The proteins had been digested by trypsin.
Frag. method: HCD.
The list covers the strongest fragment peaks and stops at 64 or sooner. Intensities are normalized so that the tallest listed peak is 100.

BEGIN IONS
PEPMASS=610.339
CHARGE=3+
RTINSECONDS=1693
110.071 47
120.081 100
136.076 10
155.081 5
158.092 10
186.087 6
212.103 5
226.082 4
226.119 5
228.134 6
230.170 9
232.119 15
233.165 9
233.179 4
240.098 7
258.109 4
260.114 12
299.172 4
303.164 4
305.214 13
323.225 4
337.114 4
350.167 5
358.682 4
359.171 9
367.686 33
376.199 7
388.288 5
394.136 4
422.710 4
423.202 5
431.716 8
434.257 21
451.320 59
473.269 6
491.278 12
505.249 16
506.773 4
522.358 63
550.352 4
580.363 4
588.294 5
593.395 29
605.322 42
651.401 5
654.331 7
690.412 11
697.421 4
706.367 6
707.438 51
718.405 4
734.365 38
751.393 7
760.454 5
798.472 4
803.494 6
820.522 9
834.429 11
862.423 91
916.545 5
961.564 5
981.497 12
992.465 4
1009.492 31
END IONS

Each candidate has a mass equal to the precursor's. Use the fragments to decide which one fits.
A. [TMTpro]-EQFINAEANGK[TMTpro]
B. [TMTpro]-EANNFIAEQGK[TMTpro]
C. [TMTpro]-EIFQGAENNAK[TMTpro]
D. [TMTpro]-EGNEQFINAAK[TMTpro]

It's D: [TMTpro]-EGNEQFINAAK[TMTpro]. Matched b and y ions per candidate: 2 for A, 2 for B, 3 for C and 11 for D.

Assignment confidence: near certain
Labelled peaks:
immonium F: 120.081
b5: 862.423
y2: 522.358
y1: 451.320
y4: 707.438
b3: 605.322
b4: 734.365
b6: 1009.492
y3: 593.395
b1: 434.257
intact tag: 305.214
b2: 491.278
a6: 981.497
y4-NH3: 690.412
a5: 834.429
internal NA-CO: 158.092
y5: 820.522
internal EQ-H2O: 240.098
internal NA: 186.087
b2-H2O: 473.269
a4: 706.367
internal IN: 228.134
y5-NH3: 803.494
b3-NH3: 588.294
b6-NH3: 992.465
internal INA: 299.172
internal EQ: 258.109